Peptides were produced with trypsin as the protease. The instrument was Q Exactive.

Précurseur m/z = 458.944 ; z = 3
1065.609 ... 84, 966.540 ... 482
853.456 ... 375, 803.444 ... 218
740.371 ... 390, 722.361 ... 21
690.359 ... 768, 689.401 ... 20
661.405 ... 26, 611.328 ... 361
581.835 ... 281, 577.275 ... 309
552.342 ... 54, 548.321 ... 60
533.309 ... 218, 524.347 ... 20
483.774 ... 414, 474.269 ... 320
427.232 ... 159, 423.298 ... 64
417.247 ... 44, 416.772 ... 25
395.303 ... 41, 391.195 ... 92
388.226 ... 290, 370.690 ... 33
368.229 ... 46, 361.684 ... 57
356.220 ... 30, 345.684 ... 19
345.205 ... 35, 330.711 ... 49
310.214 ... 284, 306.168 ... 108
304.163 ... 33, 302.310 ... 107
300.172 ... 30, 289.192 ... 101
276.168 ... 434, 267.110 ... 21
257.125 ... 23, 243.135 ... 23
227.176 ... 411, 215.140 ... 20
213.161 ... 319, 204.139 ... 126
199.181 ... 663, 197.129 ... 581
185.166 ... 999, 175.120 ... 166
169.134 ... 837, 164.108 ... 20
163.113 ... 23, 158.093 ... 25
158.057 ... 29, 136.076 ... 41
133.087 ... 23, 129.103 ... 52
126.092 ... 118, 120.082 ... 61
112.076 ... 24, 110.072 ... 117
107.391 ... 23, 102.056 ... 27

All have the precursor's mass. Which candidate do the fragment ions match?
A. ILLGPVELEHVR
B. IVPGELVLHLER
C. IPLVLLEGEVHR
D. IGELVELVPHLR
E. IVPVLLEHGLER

Pick E, IVPVLLEHGLER.

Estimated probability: 99%
Peaks accounted for: 175.12 is y1+ | 304.16 is y2+ | 417.25 is y3+ | 474.27 is y4+ | 611.33 is y5+ | 306.17 is y5++ | 740.37 is y6+ | 370.69 is y6++ | 853.46 is y7+ | 427.23 is y7++ | 966.54 is y8+ | 483.77 is y8++ | 1065.61 is y9+ | 533.31 is y9++ | 581.84 is y10++ | 388.23 is y10+++ | 213.16 is b2+ | 310.21 is b3+ | 158.09 is y1-NH3+ | 722.36 is y6-H2O+ | 361.68 is y6-H2O++ | 185.17 is a2+ | 169.13 is int. VP-CO | 197.13 is int. VP | 199.18 is int. LL-CO | 215.14 is int. LE-CO | 227.18 is int. LL | 243.14 is int. LE | 267.11 is int. EH | 356.22 is int. LLE | 423.30 is int. PVLL | 552.34 is int. PVLLE | 689.40 is int. PVLLEH | 102.06 is immonium E | 110.07 is immonium H